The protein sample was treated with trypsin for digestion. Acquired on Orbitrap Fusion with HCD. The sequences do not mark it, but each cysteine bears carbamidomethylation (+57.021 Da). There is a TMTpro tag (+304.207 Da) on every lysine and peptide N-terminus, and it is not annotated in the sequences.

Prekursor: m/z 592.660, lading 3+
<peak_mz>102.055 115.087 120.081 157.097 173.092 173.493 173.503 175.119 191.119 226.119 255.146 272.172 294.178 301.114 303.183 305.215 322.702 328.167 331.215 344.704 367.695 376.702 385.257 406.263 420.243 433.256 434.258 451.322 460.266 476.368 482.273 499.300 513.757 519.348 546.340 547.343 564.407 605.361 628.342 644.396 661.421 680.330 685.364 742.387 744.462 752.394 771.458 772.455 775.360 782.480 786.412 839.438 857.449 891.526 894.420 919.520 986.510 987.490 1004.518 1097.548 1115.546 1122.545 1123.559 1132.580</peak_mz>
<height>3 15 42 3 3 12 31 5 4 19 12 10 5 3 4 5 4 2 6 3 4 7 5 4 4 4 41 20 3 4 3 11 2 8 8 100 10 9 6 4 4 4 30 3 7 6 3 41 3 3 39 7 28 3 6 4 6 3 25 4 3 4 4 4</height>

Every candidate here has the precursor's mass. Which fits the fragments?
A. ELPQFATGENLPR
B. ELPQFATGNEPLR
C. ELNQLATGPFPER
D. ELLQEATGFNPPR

A, that is, ELPQFATGENLPR. Matched ions (b and y): 15 for A, 13 for B, 3 for C and 4 for D.

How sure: 99%
Peak identities: immonium E = 102.055 | immonium F = 120.081 | AT internal = 173.092 | y1 = 175.119 | PQ internal = 226.119 | y2-17 = 255.146 | y2 = 272.172 | GEN internal = 301.114 | tag ion = 305.215 | y3 = 385.257 | a1 = 406.263 | b1 = 434.258 | y4-17 = 482.273 | y4 = 499.300 | a2 = 519.348 | b2 = 547.343 | y5 = 628.342 | b3 = 644.396 | y6 = 685.364 | a4 = 744.462 | b4 = 772.455 | y7 = 786.412 | y8-18 = 839.438 | y8 = 857.449 | a5 = 891.526 | b5 = 919.520 | y9-18 = 986.510 | y9-17 = 987.490 | y9 = 1004.518 | y10-17 = 1115.546 | y10 = 1132.580